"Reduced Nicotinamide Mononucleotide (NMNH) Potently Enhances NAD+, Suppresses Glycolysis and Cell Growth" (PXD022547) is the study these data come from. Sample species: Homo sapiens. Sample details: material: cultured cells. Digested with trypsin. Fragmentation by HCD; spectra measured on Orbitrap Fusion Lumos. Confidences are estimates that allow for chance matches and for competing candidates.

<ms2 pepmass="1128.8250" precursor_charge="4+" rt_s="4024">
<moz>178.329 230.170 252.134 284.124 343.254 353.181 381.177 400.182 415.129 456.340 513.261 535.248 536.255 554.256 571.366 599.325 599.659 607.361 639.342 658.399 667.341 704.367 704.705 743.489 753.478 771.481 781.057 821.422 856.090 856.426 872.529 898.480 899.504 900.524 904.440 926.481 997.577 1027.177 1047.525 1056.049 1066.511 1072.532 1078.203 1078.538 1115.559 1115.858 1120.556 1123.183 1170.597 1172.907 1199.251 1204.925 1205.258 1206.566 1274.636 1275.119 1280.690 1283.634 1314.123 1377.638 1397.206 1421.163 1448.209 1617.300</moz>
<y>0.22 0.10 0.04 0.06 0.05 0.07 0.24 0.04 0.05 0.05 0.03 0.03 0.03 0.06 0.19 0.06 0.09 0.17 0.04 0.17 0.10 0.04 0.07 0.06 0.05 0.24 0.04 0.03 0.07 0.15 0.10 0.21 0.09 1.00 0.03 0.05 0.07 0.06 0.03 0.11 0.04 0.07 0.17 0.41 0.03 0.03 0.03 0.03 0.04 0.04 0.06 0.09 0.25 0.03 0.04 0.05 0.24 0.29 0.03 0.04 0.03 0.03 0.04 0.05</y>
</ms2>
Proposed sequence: (tmt)-LLDSLEPPGEPGPSTNIPENDTVDGREEK(tmt)SASDSSGK(tmt) [0.90]
PTMs: a TMT 6/10/11-plex tag on the N-terminus, a TMT 6/10/11-plex tag on K29 and a TMT 6/10/11-plex tag on K37 | Elemental formula: C182[13C]12H314N47[15N]3O72 | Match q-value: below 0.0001 | Protein's organism: Homo sapiens | Observed mass: 4511.271 Da | Order taken from the database: P8-E10, P11-T15, N16-I17, P18-E19, N20-D21, T22-D24, G25-D33, S34-K37
Fragment matches: 230.170 intact tag, 252.134 int PPG, 284.124 int PGE, 343.254 b1, 353.181 y5-NH3++, 381.177 int EPPG, 400.182 int PSTN, 456.340 b2, 535.248 int PPGEPG, 554.256 int PGPSTN, 571.366 b3, 599.325 y13+++, 599.659 y13+++ iso1, 607.361 y4, 658.399 b4, 704.367 y16+++, 704.705 y16+++ iso1, 743.489 a5, 753.478 b5-H2O, 771.481 b5, 856.090 y20+++, 856.426 y20+++ iso1, 872.529 a6, 898.480 y13++, 900.524 b6, 997.577 b7, 1056.049 y16++, 1078.203 y27+++, 1078.538 y27+++ iso1, 1170.597 y18++, 1204.925 y31+++, 1205.258 y31+++ iso1, 1274.636 y20-H2O++, 1275.119 y20-NH3++, 1280.690 b10, 1283.634 y20++, 1397.206 y22++